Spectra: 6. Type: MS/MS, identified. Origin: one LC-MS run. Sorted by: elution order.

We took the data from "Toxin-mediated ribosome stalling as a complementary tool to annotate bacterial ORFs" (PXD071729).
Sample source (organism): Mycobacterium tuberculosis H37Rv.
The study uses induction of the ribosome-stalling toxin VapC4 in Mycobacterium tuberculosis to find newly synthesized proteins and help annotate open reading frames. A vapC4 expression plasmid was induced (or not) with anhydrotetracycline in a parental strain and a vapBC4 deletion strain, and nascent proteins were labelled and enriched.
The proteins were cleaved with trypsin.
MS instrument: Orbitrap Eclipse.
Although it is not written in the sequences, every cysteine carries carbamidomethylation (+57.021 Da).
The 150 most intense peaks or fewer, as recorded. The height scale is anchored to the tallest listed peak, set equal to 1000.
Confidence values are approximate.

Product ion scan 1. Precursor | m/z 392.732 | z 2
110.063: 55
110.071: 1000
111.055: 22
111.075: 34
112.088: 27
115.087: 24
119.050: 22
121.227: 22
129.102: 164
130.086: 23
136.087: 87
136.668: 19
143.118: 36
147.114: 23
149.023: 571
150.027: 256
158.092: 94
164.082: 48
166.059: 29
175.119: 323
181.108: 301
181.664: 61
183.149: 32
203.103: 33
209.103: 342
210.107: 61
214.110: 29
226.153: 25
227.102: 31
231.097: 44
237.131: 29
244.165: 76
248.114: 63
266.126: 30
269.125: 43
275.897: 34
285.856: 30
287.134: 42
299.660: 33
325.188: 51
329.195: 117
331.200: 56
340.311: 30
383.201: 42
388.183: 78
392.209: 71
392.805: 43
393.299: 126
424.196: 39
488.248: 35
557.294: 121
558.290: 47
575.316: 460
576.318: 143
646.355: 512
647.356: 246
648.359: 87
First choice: KVPESPK
Confidence: 90%
Chemical formula: C35H61N9O11 | Share of listed intensity explained: 7% | From protein: Probable PhiRv1 phage protein (Rv1578c, O06612) | Order not fixed by the main ion series: K1-V2, P3-E4
Annotation: y1 at 147.114 | y2 at 244.165 | y3 at 331.200 | y5 at 557.294 | y1-H2O at 129.102 | y1-NH3 at 130.086 | y2-H2O at 226.153

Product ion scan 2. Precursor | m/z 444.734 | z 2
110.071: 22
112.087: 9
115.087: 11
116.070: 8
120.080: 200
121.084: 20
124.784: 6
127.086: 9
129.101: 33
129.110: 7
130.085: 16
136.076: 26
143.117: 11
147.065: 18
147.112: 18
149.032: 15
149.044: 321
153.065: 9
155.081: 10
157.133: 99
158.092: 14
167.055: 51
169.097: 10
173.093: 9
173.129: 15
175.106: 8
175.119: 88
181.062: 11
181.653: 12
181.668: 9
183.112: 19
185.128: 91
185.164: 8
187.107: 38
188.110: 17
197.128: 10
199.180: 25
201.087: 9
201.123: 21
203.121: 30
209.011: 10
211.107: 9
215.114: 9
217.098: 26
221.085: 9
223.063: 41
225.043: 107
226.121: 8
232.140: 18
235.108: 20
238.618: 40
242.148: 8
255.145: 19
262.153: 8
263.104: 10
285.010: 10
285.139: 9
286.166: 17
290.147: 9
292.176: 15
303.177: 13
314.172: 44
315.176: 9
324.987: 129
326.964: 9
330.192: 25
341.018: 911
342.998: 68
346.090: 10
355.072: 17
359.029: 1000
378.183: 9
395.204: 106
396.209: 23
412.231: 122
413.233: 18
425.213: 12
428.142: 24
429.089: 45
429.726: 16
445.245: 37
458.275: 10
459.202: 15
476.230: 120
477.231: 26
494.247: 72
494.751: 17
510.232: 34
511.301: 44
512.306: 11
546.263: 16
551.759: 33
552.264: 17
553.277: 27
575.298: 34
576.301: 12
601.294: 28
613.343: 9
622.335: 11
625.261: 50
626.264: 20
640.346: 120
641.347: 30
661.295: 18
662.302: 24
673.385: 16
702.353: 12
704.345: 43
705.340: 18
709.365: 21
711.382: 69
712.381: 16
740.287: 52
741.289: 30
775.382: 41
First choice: LAEVPM(ox)GR
Confidence: 90%
Chemical formula: C37H65N11O12S | Share of listed intensity explained: 21% | From protein: Uncharacterized oxidoreductase Rv1350 (fabG2, P9WGR9) | Order not fixed by the main ion series: P5-M6
Annotation: y1 at 175.119 | y2 at 232.140 | y4 at 476.230 | y4(2+) at 238.618 | y5 at 575.298 | y6 at 704.345 | y7 at 775.382 | b2 at 185.128 | b3 at 314.172 | y1-NH3 at 158.092 | y2-NH3 at 215.114 | y3-CH4SO at 315.176 | y4-CH4SO at 412.231 | y4-NH3 at 459.202 | y5-CH4SO at 511.301 | y6-CH4SO at 640.346 | y7-CH4SO at 711.382 | a2 at 157.133 | imm(R-NH3) at 112.087 | y4-CH4SO 13C at 413.233 | y4 13C at 477.231 | y5-CH4SO 13C at 512.306 | y5 13C at 576.301 | y6-CH4SO 13C at 641.347 | y7-CH4SO 13C at 712.381
Apparently also in the isolation window: FDDDYGR [z=2] - b2 at 263.104 | y3 at 395.204 | y4 at 510.232 | y5 at 625.261 | y6 at 740.287

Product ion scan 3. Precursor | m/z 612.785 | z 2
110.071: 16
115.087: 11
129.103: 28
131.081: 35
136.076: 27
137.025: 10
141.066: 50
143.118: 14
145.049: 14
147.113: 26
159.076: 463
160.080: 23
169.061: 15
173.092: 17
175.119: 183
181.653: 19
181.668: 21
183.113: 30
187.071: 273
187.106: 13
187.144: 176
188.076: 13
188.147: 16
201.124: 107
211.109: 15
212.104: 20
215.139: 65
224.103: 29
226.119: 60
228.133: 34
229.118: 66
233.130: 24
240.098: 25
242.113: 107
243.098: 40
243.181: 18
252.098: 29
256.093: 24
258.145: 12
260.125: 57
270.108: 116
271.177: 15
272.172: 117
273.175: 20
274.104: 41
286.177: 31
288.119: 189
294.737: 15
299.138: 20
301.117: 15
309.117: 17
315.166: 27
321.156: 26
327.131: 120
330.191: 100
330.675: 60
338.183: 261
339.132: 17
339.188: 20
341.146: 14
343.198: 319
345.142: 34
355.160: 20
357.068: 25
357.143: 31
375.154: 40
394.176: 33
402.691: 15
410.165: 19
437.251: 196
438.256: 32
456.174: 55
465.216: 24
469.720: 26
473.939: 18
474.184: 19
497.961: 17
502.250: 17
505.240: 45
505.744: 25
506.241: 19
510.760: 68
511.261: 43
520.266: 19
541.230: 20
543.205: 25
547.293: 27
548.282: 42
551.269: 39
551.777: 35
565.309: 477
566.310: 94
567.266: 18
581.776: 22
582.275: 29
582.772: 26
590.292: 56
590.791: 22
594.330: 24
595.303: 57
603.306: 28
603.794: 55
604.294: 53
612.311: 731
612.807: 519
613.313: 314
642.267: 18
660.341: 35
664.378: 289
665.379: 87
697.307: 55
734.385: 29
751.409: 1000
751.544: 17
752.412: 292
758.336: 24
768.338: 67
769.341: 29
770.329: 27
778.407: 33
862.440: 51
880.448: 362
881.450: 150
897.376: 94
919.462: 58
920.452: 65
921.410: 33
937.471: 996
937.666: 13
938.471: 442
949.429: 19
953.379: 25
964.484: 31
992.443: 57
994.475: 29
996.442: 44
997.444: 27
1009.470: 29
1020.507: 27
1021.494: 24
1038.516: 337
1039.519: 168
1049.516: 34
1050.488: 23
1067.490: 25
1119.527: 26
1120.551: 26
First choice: EVVEAMTASCK
Confidence: 90%
Chemical formula: C49H85N13O19S2 | Share of listed intensity explained: 5% | From protein: Putative malate oxidoreductase [NAD] (mez, P9WK25) | Order not fixed by the main ion series: E1-V2, M6-T7, S9-C10
Annotation: y1 at 147.113 | y3 at 394.176 | y4 at 465.216 | y6 at 697.307 | y7 at 768.338 | y8 at 897.376 | y9 at 996.442 | b2 at 229.118 | y1-H2O at 129.103 | b2-H2O at 211.109 | a2 at 201.124 | y7 13C at 769.341 | y9 13C at 997.444
Apparently also in the isolation window: DATGESVQVYR [z=2] - y1 at 175.119 | b2 at 187.071 | b3 at 288.119 | y2 at 338.183 | b4 at 345.142 | y3 at 437.251 | b5 at 474.184 | y4 at 565.309 | y5 at 664.378 | y6 at 751.409 | y7 at 880.448 | y8 at 937.471 | y9 at 1038.516

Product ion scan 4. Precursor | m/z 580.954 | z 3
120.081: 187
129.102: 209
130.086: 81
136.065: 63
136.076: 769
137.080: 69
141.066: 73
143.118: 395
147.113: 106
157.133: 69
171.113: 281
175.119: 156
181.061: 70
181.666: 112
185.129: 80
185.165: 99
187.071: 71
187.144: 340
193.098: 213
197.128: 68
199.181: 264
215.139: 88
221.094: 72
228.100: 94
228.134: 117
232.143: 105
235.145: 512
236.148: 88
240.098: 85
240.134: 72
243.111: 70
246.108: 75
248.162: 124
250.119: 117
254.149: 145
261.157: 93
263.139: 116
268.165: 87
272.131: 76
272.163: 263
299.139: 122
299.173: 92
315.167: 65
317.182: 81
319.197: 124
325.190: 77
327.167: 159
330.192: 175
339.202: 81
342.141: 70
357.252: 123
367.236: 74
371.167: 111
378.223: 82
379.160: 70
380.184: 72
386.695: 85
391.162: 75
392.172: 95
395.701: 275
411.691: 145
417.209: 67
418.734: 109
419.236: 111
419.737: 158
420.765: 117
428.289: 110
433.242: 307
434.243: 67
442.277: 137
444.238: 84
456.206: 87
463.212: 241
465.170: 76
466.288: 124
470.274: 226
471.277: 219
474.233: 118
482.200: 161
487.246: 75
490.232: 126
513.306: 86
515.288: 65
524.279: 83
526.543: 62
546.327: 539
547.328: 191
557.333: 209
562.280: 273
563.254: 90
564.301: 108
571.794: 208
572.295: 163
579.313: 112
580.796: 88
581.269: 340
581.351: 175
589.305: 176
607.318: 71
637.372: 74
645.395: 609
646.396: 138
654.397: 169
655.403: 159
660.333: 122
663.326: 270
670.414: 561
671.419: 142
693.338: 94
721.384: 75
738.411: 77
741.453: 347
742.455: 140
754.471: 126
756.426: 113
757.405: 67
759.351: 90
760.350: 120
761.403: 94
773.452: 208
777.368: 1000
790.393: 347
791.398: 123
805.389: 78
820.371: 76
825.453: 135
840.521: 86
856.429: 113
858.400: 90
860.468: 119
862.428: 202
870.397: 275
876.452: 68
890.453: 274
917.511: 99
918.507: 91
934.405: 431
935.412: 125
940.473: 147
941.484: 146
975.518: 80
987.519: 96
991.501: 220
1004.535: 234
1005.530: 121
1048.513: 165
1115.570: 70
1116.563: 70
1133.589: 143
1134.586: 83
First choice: DKIGVM(ox)FGSPETTTGGK
Confidence: 90%
Chemical formula: C74H121N19O27S | Share of listed intensity explained: 10% | From protein: Protein RecA (recA, P9WHJ3) | Order not fixed by the main ion series: D1-V5, F7-S9
Annotation: y1 at 147.113 | y3 at 261.157 | y6 at 564.301 | y7 at 693.338 | y8 at 790.393 | y8(2+) at 395.701 | b5 at 513.306 | b6 at 660.333 | b10 at 1048.513 | y1-H2O at 129.102 | y1-NH3 at 130.086 | y8-H2O(2+) at 386.695 | b3-H2O at 339.202 | b15-H2O(2+) at 760.350 | imm(F) at 120.081 | y8 13C at 791.398
Apparently also in the isolation window: VYSGTVESGSQVINATK [z=3] - y2 at 248.162 | b2 at 263.139 | y3 at 319.197 | y4 at 433.242 | y5 at 546.327 | y6 at 645.395 | y7 at 773.452 | y9 at 917.511 | y10 at 1004.535

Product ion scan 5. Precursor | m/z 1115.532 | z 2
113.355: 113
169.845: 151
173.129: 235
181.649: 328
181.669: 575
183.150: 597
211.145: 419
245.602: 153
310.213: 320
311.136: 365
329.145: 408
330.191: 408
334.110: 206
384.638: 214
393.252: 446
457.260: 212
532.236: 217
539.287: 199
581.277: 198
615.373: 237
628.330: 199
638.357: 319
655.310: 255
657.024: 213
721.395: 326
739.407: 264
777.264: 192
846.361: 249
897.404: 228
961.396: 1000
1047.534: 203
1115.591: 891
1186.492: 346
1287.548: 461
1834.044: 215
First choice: LAAEM(ox)GEQDPGATPSGSPIVTVS
Confidence: 90%
Chemical formula: C93H152N24O37S | Share of listed intensity explained: 29% | From protein: 4-hydroxy-3-methylbut-2-en-1-yl diphosphate synthase (flavodoxin) (ispG, P9WKG3) | Order not fixed by the main ion series: L1-M5, G6-Q8, P10-A12, P14-S17, P18-S23
Annotation: y6 at 615.373 | b5 at 532.236 | b8 at 846.361 | b9 at 961.396 | b12 at 1186.492 | b13 at 1287.548 | PIV internal at 310.213 | PSGS internal at 329.145

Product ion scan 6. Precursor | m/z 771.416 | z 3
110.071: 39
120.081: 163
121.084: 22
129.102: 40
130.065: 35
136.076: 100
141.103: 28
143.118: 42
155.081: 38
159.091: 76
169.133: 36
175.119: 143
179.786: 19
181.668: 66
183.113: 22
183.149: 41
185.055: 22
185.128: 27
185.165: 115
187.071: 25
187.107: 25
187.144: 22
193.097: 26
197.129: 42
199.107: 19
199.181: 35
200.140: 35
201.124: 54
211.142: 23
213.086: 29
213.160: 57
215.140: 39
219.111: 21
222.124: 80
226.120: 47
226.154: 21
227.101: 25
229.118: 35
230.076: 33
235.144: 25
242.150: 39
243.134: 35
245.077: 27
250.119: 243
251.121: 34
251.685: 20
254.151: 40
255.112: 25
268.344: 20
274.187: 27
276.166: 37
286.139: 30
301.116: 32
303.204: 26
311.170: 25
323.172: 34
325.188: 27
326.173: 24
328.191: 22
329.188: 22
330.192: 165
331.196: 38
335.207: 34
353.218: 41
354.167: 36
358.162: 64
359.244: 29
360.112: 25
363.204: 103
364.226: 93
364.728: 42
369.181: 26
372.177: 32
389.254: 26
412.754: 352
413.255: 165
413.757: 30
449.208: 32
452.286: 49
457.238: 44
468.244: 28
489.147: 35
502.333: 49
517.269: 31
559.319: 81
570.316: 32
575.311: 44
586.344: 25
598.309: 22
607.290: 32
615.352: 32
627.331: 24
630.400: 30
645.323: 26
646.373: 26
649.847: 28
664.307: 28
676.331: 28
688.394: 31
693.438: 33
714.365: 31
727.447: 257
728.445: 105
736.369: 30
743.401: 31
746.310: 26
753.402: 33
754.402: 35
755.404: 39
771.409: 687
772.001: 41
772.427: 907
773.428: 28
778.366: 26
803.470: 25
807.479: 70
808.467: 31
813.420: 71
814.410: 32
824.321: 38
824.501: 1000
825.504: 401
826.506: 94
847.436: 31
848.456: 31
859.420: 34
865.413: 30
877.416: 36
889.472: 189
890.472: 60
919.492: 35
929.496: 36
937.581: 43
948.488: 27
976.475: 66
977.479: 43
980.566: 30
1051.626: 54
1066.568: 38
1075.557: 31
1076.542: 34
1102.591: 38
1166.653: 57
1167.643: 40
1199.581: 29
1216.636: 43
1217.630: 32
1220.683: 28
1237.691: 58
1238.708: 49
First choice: VLEDLGWYVADNLPPQLITR
Confidence: 99%
Chemical formula: C107H166N26O31 | Share of listed intensity explained: 53% | From protein: Nucleotide-binding protein Rv1421 (Rv1421, P9WFQ3) | Order not fixed by the main ion series: V1-L2, E3-D4
Annotation: y1 at 175.119 | y2 at 276.166 | y3 at 389.254 | y4 at 502.333 | y5 at 630.400 | y6 at 727.447 | y6(2+) at 364.226 | y7 at 824.501 | y7(2+) at 412.754 | y8 at 937.581 | y9 at 1051.626 | y10 at 1166.653 | y11 at 1237.691 | b2 at 213.160 | b4 at 457.238 | b5 at 570.316 | b6 at 627.331 | b7 at 813.420 | b8 at 976.475 | b9 at 1075.557 | y7-NH3 at 807.479 | y10-NH3(2+) at 575.311 | y11-NH3 at 1220.683 | y16-H2O(2+) at 919.492 | a2 at 185.165 | a8 at 948.488 | parent(3+) at 771.409 | AD internal at 187.071 | IT-CO internal at 187.144 | IT-H2O internal at 197.129 | DL-CO internal at 201.124 | IT internal at 215.140 | PQ internal at 226.120 | DL internal at 229.118 | DN internal at 230.076 | QL internal at 242.150 | LE internal at 243.134 | ED internal at 245.077 | DLG internal at 286.139 | ADN internal at 301.116 | PPQ internal at 323.172 | NLP internal at 325.188 | LED internal at 358.162 | PQLI internal at 452.286 | imm(Y) at 136.076 | imm(W) at 159.091 | y6(2+) 13C at 364.728 | y7(2+) 13C at 413.255 | y7(2+) 13C2 at 413.757 | y6 13C at 728.445 | y7 13C at 825.504 | y7 13C2 at 826.506 | b8 13C at 977.479